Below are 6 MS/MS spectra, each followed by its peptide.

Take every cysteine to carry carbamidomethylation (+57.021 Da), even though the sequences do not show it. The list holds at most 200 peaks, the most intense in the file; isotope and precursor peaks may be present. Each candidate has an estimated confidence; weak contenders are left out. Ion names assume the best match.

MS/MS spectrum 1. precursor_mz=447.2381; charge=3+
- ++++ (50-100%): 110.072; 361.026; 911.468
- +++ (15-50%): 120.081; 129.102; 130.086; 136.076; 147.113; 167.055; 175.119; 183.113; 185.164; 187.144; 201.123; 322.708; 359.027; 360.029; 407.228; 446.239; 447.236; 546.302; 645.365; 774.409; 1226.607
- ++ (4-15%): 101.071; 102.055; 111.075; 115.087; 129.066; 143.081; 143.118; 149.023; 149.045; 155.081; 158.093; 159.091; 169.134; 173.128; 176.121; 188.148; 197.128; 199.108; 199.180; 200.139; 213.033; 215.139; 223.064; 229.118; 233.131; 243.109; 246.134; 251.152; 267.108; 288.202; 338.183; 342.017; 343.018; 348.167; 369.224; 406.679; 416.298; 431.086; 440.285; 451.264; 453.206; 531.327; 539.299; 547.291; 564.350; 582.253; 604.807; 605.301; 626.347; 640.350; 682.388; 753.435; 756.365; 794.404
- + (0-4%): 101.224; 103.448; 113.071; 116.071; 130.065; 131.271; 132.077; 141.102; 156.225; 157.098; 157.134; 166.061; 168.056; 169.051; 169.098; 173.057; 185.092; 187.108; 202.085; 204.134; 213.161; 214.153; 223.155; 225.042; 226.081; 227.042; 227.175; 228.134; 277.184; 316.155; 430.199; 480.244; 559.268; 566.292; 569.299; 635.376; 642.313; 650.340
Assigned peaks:
102.055  immonium E
110.072  immonium H
111.075  immonium H+i
158.093  y1-17
175.119  y1
176.121  y1+i
201.123  a2
229.118  b2
338.183  internal SIH
348.167  b6(2+)
430.199  y4-17
447.236  precursor(3+)
453.206  internal DSIH
546.302  y5
547.291  y10-18(2+)
566.292  b5
604.807  y11-18(2+)
605.301  y11-17(2+)
645.365  y6
774.409  y7
794.404  b7
911.468  y8
1226.607  y11
Sequences that fit:
  IDSIHEVVNTGR (prob. 0.99)
Calculated monoisotopic mass: 1338.6892 Da
Source protein: MAGUK p55 subfamily member 6b isoform X1 (pals2b, A0A8M2BHB1)
Organism: Danio rerio
Measured neutral mass: 1338.692 Da
Residues the ladder does not order: S3-I4, V8-G11

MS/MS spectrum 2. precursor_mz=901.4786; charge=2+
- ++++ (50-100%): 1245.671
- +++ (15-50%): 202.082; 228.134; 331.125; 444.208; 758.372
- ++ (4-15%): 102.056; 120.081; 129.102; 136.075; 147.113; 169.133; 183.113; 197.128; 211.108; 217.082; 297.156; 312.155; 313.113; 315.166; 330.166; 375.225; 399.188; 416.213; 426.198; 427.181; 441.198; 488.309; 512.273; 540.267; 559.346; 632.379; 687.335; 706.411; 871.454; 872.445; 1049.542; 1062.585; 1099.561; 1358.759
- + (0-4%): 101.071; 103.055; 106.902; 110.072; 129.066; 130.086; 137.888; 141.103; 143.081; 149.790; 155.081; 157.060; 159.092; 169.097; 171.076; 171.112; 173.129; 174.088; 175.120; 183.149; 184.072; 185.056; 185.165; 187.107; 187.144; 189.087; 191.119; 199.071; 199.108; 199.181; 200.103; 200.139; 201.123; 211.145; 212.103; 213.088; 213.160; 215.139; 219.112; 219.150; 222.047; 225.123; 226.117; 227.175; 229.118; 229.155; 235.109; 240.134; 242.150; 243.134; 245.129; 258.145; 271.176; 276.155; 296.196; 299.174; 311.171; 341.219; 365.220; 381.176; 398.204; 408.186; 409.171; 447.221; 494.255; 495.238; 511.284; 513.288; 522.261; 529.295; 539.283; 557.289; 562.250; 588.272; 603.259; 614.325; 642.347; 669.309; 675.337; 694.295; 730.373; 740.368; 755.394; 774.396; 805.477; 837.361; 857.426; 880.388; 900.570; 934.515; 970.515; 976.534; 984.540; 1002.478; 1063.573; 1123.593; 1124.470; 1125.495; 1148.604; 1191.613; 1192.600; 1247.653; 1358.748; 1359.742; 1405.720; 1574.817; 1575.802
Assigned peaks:
102.056  immonium E
120.081  immonium F
129.102  y1-18
130.086  y1-17
147.113  y1
169.133  internal PV-28
174.088  internal NS-28
183.149  internal LP-28
184.072  internal NS-18
185.165  internal IV-28
189.087  internal SE-28
191.119  internal FA-28
197.128  internal PV
199.071  internal SE-18
200.139  a2
201.123  internal EV-28
202.082  internal NS
211.108  b2-17
211.145  internal LP
213.160  internal IV
215.139  internal EL-28
217.082  internal SE
219.112  internal FA
225.123  internal EL-18
228.134  b2
229.118  internal EV
243.134  internal EL
258.145  y2-18
276.155  y2
297.156  b3-18
312.155  internal PVD
313.113  internal NSE-18
315.166  b3
330.166  internal SEL
331.125  internal NSE
375.225  y3
416.213  a4
426.198  b4-18
427.181  b4-17
441.198  internal PVDE
444.208  b4
447.221  internal EVFA
488.309  y4
529.295  a5
539.283  b5-18
540.267  b5-17
557.289  b5
559.346  y5
614.325  y11-18(2+)
687.335  internal PVDEVF
706.411  y6
805.477  y7
934.515  y8
1049.542  y9
1148.604  y10
1245.671  y11
1358.759  y12
1574.817  y14
Sequences that fit:
  INSELPVDEVFAIVEK (prob. 0.99)
Calculated monoisotopic mass: 1800.9509 Da
Source protein: Adenylate kinase isoenzyme 1 isoform X1 (ak1, A0AC58JIH8)
Organism: Danio rerio
Measured neutral mass: 1800.943 Da
Residues the ladder does not order: I1-N2

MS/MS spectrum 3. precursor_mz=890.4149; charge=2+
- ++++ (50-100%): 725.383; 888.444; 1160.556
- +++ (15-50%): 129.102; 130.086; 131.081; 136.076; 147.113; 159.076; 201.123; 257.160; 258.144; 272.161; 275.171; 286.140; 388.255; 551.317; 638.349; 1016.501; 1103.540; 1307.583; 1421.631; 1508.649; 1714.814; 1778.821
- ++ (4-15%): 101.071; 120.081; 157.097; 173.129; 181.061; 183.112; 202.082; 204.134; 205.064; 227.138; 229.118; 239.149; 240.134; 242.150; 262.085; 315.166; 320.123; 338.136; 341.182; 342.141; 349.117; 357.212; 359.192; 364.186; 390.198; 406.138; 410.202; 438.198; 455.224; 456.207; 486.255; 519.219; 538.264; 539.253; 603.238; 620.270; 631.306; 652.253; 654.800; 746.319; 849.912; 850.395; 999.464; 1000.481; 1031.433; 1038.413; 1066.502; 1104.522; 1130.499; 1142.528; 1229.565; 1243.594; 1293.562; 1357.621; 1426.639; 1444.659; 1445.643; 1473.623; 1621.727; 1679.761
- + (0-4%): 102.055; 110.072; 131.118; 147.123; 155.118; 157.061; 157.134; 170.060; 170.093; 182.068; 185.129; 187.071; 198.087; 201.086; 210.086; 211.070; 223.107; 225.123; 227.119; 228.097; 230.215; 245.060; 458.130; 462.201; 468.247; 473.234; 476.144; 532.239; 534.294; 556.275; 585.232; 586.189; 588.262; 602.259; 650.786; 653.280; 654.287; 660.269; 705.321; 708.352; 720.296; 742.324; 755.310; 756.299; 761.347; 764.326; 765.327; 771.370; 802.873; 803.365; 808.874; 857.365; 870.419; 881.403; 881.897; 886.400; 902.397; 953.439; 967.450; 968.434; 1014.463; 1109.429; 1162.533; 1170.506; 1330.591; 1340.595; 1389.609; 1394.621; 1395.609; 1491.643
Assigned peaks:
101.071  immonium Q
129.102  y1-18
130.086  y1-17
131.081  a2
136.076  immonium Y
147.113  y1
157.134  internal AL-28
159.076  b2
173.129  internal LS-28
183.112  internal LS-18
185.129  internal AL
201.123  internal LS
202.082  internal SN
205.064  internal M[Oxidation]G
242.150  internal LQ
257.160  y2-18
258.144  y2-17
262.085  internal NM[Oxidation]
272.161  b3
275.171  y2
315.166  internal LSN
320.123  internal YSS-18
338.136  internal YSS
341.182  b4-18
349.117  internal SNM[Oxidation]
359.192  b4
364.186  internal SYL
388.255  y3
406.138  internal SNM[Oxidation]G
455.224  b5-18
456.207  b5-17
462.201  internal LSNM[Oxidation]
473.234  b5
534.294  y4-17
551.317  y4
556.275  b6-64
602.259  b6-18
603.238  b6-17
620.270  b6
638.349  y5
660.269  b7-17
708.352  y6-17
725.383  y6
746.319  b8-18
764.326  b8
802.873  y14-17(2+)
881.403  precursor-18(2+)
888.444  y7
1016.501  y8
1038.413  b10-17
1103.540  y9
1160.556  y10
1243.594  y11-64
1307.583  y11
1421.631  y12
1444.659  y13-64
1491.643  y13-17
Sequences that fit:
  SALSNM[Oxidation]GSQYSSYLQK (prob. 0.99)
Calculated monoisotopic mass: 1778.8145 Da
Source protein: Troponin T type 3b (Skeletal, fast) isoform X2 (tnnt3b, A0AB32TXX1)
Organism: Danio rerio
Measured neutral mass: 1778.815 Da
Residues the ladder does not order: S1-A2

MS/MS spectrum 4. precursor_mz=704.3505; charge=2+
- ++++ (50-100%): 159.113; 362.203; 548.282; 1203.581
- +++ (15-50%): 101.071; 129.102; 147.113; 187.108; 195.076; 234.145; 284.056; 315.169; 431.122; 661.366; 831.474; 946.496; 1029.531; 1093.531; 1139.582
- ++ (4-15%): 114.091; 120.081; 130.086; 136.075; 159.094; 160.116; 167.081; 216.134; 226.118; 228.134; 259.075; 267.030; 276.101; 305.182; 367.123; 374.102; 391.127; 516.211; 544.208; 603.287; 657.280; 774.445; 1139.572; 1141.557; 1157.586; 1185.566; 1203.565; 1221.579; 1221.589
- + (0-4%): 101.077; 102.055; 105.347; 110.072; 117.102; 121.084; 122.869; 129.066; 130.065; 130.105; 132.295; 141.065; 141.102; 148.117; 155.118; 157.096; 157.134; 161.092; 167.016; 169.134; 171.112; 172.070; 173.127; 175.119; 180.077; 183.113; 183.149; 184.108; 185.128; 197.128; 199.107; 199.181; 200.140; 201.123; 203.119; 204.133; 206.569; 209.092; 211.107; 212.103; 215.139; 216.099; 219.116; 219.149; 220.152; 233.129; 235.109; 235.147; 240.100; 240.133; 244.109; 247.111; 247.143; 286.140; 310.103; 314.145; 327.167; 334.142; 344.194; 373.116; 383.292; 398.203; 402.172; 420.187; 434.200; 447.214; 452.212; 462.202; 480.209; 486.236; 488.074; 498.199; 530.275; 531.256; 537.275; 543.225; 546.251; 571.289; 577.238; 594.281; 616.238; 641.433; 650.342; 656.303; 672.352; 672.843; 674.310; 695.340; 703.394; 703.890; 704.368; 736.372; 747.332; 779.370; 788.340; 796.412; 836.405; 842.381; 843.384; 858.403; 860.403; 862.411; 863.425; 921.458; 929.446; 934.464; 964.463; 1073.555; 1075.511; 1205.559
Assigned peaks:
101.071  immonium Q
129.066  internal GA
129.102  y1-18
130.086  y1-17
130.105  y1-18+i
147.113  y1
148.117  y1+i
159.094  immonium W
159.113  a2
160.116  a2+i
171.112  internal GL
187.108  b2
200.140  internal VQ-28
216.099  internal GAS
216.134  y2-18
228.134  internal VQ
234.145  y2
235.147  y2+i
244.109  internal WG
276.101  internal QM[Oxidation]
286.140  internal DGL
305.182  y3
315.169  b3
344.194  y4-18
362.203  y4
391.127  internal QM[Oxidation]D
398.203  b4-64
462.202  b4
530.275  y5-18
531.256  y5-17
548.282  y5
616.238  b6-18
661.366  y6
672.352  precursor-64(2+)
695.340  precursor-18(2+)
747.332  b7
774.445  y7
831.474  y8
843.384  b8-17
946.496  y9
1029.531  y10-64
1075.511  y10-18
1093.531  y10
1203.581  y11-18
1221.589  y11
Sequences that fit:
  SVQM[Oxidation]DGLLWGASK (prob. 0.99)
Calculated monoisotopic mass: 1406.6864 Da
Measured neutral mass: 1406.686 Da
Residues the ladder does not order: S1-V2

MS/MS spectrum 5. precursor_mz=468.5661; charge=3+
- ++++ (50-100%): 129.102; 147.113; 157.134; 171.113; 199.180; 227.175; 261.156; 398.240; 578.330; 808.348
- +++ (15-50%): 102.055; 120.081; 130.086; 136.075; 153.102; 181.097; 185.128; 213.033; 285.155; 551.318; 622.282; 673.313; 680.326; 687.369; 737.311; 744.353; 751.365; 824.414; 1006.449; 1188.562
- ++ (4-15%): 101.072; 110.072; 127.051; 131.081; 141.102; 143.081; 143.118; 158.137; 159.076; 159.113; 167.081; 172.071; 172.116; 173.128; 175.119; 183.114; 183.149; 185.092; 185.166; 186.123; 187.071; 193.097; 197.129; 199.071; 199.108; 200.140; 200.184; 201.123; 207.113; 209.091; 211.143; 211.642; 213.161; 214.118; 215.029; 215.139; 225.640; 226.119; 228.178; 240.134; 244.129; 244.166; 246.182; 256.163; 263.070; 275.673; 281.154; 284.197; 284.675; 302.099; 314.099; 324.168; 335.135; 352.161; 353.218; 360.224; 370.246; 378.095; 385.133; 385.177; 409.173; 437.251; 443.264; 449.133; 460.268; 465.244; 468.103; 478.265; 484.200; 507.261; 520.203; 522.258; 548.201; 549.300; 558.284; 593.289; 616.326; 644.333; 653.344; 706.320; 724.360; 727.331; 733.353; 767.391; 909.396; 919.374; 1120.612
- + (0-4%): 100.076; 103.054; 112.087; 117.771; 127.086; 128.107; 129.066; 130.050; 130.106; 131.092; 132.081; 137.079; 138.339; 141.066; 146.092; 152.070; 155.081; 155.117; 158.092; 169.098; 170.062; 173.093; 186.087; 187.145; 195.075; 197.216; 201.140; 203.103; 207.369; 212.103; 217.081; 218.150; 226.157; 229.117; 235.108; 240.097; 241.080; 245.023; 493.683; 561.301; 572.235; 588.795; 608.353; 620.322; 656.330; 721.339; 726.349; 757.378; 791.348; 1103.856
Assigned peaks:
129.102  y1-18
130.086  y1-17
130.106  y1-18+i
131.081  y2(2+)
147.113  y1
199.180  a2
200.184  a2+i
227.175  b2
228.178  b2+i
244.129  y2-17
261.156  y2
284.197  b3
285.155  internal LGN
302.099  internal ADD
360.224  y3
370.246  a4
378.095  internal DDM[Oxidation]
398.240  b4
443.264  y4-64
449.133  internal ADDM[Oxidation]
478.265  b5-17
507.261  y4
558.284  y5-64
578.330  b6-18
622.282  y5
673.313  y6-64
737.311  y6
744.353  y7-64
808.348  y7
909.396  y8
1006.449  y9
Sequences that fit:
  ILGNPTADDM[Oxidation]VNK (prob. 0.99)
Calculated monoisotopic mass: 1402.6762 Da
Source protein: Myosin, light chain 1, alkali; skeletal, fast (myl1, Q6P0G6)
Organism: Danio rerio
Measured neutral mass: 1402.676 Da
Residues the ladder does not order: none

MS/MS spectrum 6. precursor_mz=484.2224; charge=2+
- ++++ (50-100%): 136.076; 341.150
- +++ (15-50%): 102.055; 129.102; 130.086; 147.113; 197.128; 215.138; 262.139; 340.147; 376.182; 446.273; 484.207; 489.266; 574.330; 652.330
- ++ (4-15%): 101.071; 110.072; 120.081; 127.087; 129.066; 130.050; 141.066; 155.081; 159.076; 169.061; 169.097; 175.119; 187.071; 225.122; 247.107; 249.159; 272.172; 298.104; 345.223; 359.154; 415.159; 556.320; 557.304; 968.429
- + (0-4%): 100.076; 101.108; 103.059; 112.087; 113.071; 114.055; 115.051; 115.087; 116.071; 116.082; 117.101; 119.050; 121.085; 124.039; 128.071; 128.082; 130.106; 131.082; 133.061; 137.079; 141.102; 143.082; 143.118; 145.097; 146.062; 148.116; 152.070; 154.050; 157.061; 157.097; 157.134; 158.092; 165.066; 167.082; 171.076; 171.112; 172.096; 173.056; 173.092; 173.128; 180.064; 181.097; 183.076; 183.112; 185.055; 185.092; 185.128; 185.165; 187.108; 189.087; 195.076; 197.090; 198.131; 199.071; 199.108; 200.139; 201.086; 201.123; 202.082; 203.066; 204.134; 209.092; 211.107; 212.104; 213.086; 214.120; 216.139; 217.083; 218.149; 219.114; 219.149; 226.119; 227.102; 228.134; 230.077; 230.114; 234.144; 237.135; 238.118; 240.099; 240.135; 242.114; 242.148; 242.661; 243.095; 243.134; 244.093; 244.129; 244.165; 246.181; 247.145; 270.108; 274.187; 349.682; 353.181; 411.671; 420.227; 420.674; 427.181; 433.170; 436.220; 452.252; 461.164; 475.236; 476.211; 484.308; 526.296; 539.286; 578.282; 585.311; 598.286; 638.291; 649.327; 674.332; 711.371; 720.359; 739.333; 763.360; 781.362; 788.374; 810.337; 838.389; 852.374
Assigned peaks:
101.108  immonium K
102.055  a1
103.059  a1+i
129.102  y1-18
130.086  y1-17
130.106  y1-18+i
136.076  immonium Y
137.079  immonium Y+i
147.113  y1
148.116  y1+i
159.076  a2
169.061  b2-18
187.071  b2
244.129  y2-18
262.139  y2
298.104  b3-18
359.154  y3-17
376.182  y3
461.164  b4-18
489.266  y4
652.330  y5
763.360  y6-18
838.389  y7
Sequences that fit:
  EGEYINDK (prob. 0.99)
Calculated monoisotopic mass: 966.4294 Da
Source protein: Synaptic vesicle glycoprotein 2B (sv2bb, X1WCQ3)
Organism: Danio rerio
Measured neutral mass: 966.430 Da
Residues the ladder does not order: none

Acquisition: organism=Danio rerio. Proteolytic enzyme: trypsin. MS used: Q Exactive. Fragment peaks have been charge-reduced to 1+ wherever their charge could be determined.